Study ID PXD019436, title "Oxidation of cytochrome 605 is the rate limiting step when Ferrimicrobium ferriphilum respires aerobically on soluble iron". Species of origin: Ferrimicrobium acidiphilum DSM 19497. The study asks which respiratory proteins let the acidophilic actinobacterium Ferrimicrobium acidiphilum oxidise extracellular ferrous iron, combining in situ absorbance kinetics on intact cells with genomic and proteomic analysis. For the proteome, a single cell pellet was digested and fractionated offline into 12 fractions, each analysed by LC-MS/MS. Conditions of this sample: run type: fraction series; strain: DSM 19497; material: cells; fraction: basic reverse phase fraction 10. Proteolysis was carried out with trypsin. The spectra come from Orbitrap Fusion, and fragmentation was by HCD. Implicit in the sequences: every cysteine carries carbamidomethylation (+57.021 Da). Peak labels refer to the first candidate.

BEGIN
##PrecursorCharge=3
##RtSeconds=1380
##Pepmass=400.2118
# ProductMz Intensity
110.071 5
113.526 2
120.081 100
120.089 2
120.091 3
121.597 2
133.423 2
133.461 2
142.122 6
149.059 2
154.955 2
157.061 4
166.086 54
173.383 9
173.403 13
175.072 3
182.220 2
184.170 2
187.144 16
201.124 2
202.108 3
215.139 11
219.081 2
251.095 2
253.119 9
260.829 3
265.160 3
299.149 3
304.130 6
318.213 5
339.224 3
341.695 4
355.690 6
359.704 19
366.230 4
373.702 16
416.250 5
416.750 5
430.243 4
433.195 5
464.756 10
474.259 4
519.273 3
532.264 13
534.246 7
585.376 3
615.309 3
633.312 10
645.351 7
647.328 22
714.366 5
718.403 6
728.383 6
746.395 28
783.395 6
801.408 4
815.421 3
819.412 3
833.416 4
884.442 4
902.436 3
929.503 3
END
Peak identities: imm H at 110.071 | imm F at 120.081 | internal-SS-H2O at 157.061 | y1 at 166.086 | internal-SS at 175.072 | a2 at 187.144 | internal-IS at 201.124 | b2 at 215.139 | y2 at 253.119 | b7++ at 373.702 | b8++ at 430.243 | internal-TGHH at 433.195 | b9-H2O++ at 464.756 | b6 at 647.328 | a7 at 718.403 | b7-H2O at 728.383 | b7 at 746.395
Rank 1: ITTGHHVISSF
Assignment confidence: high, 98%
Modifications: none
Elemental formula: C54H83N15O16
Theoretical neutral mass: 1197.6142 Da
Error: -0.5 ppm
Explained intensity: 59%
Cleavages seen: 6 of 10